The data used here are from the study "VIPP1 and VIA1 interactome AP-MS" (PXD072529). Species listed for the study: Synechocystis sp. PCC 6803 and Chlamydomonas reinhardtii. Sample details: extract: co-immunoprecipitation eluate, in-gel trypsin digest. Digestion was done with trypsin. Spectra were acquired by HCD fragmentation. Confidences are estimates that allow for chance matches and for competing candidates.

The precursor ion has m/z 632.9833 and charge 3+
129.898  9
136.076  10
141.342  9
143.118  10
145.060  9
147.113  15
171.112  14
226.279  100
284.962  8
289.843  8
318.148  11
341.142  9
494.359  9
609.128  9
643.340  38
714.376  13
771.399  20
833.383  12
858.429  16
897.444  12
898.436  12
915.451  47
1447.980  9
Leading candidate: VAM(+15.99)LSYSTLGSGAGPDVQK - 0.90
Formula: C81H133N21O29S
Monoisotopic mass: 1895.9299 Da
Bond coverage: 8 of 18
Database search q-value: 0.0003
Source protein: Phosphate acetyltransferase (CHLRE_17g699000v5, A0A2K3CNT9)
Observed mass: 1895.928 Da
Order taken from the database: V1-A2, L4-L9, G14-Q18
Annotation:
136.076	Y immonium
143.118	a2
145.060	GS internal
147.113	y1
171.112	b2
318.148	b3
341.142	AGPD internal
643.340	y6
714.376	y7
771.399	y8
858.429	y9
897.444	y10-H2O
915.451	y10